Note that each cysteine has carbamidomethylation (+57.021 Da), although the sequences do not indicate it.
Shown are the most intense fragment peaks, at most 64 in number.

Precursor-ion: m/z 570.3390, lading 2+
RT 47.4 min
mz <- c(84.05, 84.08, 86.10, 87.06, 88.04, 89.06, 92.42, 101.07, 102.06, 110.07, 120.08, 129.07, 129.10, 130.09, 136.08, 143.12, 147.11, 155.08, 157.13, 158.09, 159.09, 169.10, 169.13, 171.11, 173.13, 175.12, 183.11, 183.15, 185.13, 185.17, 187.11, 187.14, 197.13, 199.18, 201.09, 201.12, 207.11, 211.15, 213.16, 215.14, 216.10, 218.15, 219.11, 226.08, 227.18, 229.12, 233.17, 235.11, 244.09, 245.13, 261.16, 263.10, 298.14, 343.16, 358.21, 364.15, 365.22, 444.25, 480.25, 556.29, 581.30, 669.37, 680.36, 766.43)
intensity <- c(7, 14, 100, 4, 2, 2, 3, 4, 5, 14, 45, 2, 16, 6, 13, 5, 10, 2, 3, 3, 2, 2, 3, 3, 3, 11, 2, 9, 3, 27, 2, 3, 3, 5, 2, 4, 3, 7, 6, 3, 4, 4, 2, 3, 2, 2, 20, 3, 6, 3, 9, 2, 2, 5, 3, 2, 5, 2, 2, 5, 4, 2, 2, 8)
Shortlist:
  FLLPLFFSR: 0.99
PTMs: none; Formula: C59H86N12O11; Calculated mass: 1138.6539 Da; Mass error: +8.4 ppm; Backbone bonds with an ion: 5 of 8; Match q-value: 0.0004; Taxon: Cavia porcellus
Assigned peaks:
* 86.10 = immonium L/I
* 120.08 = immonium F
* 158.09 = y1-NH3
* 175.12 = y1
* 183.15 = int(LP-CO)
* 199.18 = int(LL-CO)
* 207.11 = int(FS-CO)
* 211.15 = int(LP)
* 227.18 = int(LL)
* 233.17 = a2
* 235.11 = int(FS)
* 245.13 = y2-NH3
* 261.16 = b2
* 358.21 = int(PLF)
* 556.29 = y4
* 669.37 = y5
* 766.43 = y6

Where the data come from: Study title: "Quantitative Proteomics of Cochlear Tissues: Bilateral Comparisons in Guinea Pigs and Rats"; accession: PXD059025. Species in the dataset: Rattus norvegicus and Cavia porcellus. Sample conditions: run type: fraction series; material: cochlea (whole tissue); health: healthy; extract: SDS-PAGE in-gel trypsin digest; fraction: gel slice 4. Protease: trypsin. Acquired on Q Exactive with HCD.